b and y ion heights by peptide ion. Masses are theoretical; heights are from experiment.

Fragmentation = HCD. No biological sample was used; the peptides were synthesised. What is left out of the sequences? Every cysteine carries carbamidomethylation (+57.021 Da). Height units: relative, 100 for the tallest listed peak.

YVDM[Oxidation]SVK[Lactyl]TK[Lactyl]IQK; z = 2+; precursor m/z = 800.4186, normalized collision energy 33
147.113 (22%) = y1
263.139 (27%) = b2
275.171 (18%) = y2
378.166 (38%) = b3
388.255 (26%) = y3
525.201 (9%) = b4
588.372 (28%) = y4
612.233 (7%) = b5
689.419 (58%) = y5
889.535 (100%) = y6
911.418 (8%) = b7
988.604 (41%) = y7
1075.636 (64%) = y8
1222.671 (11%) = y9
1337.698 (32%) = y10

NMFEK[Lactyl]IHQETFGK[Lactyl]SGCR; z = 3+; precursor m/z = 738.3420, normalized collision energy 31
175.119 (39%) = y1
246.091 (97%) = b2
392.171 (7%) = y3
393.159 (62%) = b3
492.732 (1%) = y8++
522.202 (9%) = b4
615.285 (2%) = b9++
722.318 (6%) = b5
736.341 (21%) = y6
910.933 (3%) = y14++
911.427 (100%) = b14++
972.461 (5%) = b7
984.468 (4%) = y15++
1100.519 (4%) = b8
1113.499 (11%) = y9
1229.562 (1%) = b9
1330.610 (5%) = b10

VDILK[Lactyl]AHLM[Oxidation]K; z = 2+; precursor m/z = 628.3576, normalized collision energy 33
147.113 (54%) = y1
215.103 (55%) = b2
294.148 (32%) = y2
328.187 (57%) = b3
407.232 (27%) = y3
408.226 (14%) = y6++
441.271 (13%) = b4
464.768 (20%) = y7++
521.310 (19%) = y8++
544.291 (48%) = y4
578.823 (10%) = y9++
615.328 (62%) = y5
815.444 (100%) = y6
928.528 (75%) = y7
1041.613 (18%) = y8
1156.639 (13%) = y9

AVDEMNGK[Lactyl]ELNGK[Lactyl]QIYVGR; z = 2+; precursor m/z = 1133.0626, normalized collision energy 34
171.113 (20%) = b2
175.119 (66%) = y1
232.140 (100%) = y2
286.140 (31%) = b3
331.209 (53%) = y3
415.182 (22%) = b4
494.272 (70%) = y4
735.415 (22%) = y6
992.552 (25%) = y8
1348.722 (23%) = y11

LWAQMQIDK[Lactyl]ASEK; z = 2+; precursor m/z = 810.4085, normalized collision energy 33
147.113 (35%) = y1
300.171 (94%) = b2
363.187 (23%) = y3
371.208 (18%) = b3
434.225 (30%) = y4
630.307 (8%) = b5
634.341 (61%) = y5
749.368 (63%) = y6
862.452 (45%) = y7
990.510 (43%) = y8
1121.551 (85%) = y9
1249.609 (30%) = y10
1320.646 (100%) = y11

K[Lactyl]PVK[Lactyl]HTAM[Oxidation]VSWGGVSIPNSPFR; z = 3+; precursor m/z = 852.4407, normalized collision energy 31
175.119 (63%) = y1
298.176 (18%) = b2
299.184 (3%) = b4++
322.187 (2%) = y2
359.188 (18%) = y6++
397.245 (15%) = b3
419.240 (10%) = y3
453.756 (7%) = b7++
506.272 (13%) = y4
527.273 (35%) = b8++
537.291 (21%) = y10++
576.808 (9%) = b9++
597.361 (4%) = b4
620.315 (30%) = y5
620.324 (30%) = b10++
713.363 (4%) = b11++
717.368 (100%) = y6
734.420 (6%) = b5
741.874 (3%) = b12++
770.385 (10%) = b13++
835.467 (8%) = b6
863.435 (2%) = b15++
906.504 (29%) = b7
917.484 (49%) = y8
1016.552 (3%) = y9
1053.540 (13%) = b8
1073.574 (29%) = y10
1129.573 (2%) = y20++
1130.595 (44%) = y11
1152.608 (21%) = b9
1239.640 (12%) = b10
1316.675 (17%) = y12
1403.707 (10%) = y13
1425.719 (4%) = b11
1482.741 (1%) = b12
1539.762 (1%) = b13

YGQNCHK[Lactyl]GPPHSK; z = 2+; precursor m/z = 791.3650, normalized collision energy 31
147.113 (30%) = y1
234.145 (100%) = y2
349.151 (62%) = b3
463.194 (24%) = b4
468.257 (29%) = y4
565.309 (64%) = y5
622.331 (29%) = y6
674.796 (36%) = b11++
822.447 (30%) = y7
959.506 (31%) = y8
1017.421 (20%) = b8

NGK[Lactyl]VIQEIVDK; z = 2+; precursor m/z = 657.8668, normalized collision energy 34
147.113 (80%) = y1
172.072 (20%) = b2
262.140 (19%) = y2
361.208 (22%) = y3
372.188 (100%) = b3
474.292 (18%) = y4
527.301 (43%) = b9++
603.335 (10%) = y5
731.393 (25%) = y6
844.477 (82%) = y7
943.546 (70%) = y8
1143.662 (14%) = y9

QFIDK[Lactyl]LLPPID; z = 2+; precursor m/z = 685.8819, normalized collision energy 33
134.045 (1%) = y1
247.129 (3%) = y2
276.134 (6%) = b2
344.182 (25%) = y3
352.684 (1%) = b5++
389.218 (5%) = b3
409.226 (1%) = b6++
441.234 (100%) = y4
465.768 (1%) = b7++
504.245 (4%) = b4
514.295 (1%) = b8++
554.318 (1%) = y5
704.361 (9%) = b5
817.445 (12%) = b6
930.529 (6%) = b7

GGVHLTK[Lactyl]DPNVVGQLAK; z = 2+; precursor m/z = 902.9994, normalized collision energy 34
147.113 (36%) = y1
218.150 (32%) = y2
331.234 (25%) = y3
351.178 (91%) = b4
459.293 (9%) = y4
464.262 (62%) = b5
489.256 (13%) = b9++
516.314 (59%) = y5
546.278 (10%) = b10++
565.309 (24%) = b6
595.812 (37%) = b11++
615.382 (27%) = y6
673.857 (6%) = b13++
714.451 (12%) = y7
765.425 (17%) = b7
794.428 (9%) = b15++
796.444 (19%) = y14++
880.452 (87%) = b8
925.547 (100%) = y9
977.505 (9%) = b9
1040.573 (26%) = y10
1091.548 (16%) = b10
1190.616 (35%) = b11
1240.690 (25%) = y11
1289.685 (20%) = b12
1341.737 (57%) = y12
1346.706 (6%) = b13
1454.821 (33%) = y13
1474.765 (9%) = b14

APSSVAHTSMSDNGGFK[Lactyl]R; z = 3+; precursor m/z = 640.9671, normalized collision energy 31
169.097 (91%) = b2
175.119 (82%) = y1
256.129 (17%) = b3
261.655 (7%) = y3++
290.166 (16%) = y4++
325.666 (2%) = b7++
375.235 (40%) = y2
375.698 (5%) = y6++
376.190 (11%) = b8++
419.706 (4%) = b9++
433.212 (2%) = y7++
442.230 (10%) = b5
485.227 (10%) = b10++
522.303 (7%) = y3
636.346 (100%) = y5
650.326 (8%) = b7
671.788 (2%) = b14++
700.299 (1%) = b15++
704.817 (13%) = y12++
740.336 (24%) = y13++
750.389 (24%) = y6
751.373 (20%) = b8
789.870 (17%) = y14++
838.405 (46%) = b9
865.416 (11%) = y7
876.902 (47%) = y16++
925.429 (18%) = y17++
952.448 (24%) = y8
1170.521 (9%) = y10
1171.505 (6%) = b12
1271.568 (19%) = y11
1285.548 (1%) = b13

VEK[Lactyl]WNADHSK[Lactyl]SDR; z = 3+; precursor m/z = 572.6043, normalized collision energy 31
175.119 (100%) = y1
189.093 (1%) = y3++
229.118 (46%) = b2
290.146 (19%) = y2
308.160 (1%) = b4++
332.667 (1%) = y5++
365.182 (1%) = b5++
377.178 (14%) = y3
401.196 (23%) = y6++
429.234 (26%) = b3
458.710 (16%) = y7++
494.228 (14%) = y8++
551.250 (82%) = y9++
570.259 (1%) = b9++
577.294 (14%) = y4
615.314 (2%) = b4
644.289 (89%) = y10++
664.326 (34%) = y5
670.318 (1%) = b10++
744.347 (79%) = y11++
801.385 (21%) = y6
808.869 (33%) = y12++
916.412 (20%) = y7
987.449 (17%) = y8
1101.492 (27%) = y9
1287.571 (6%) = y10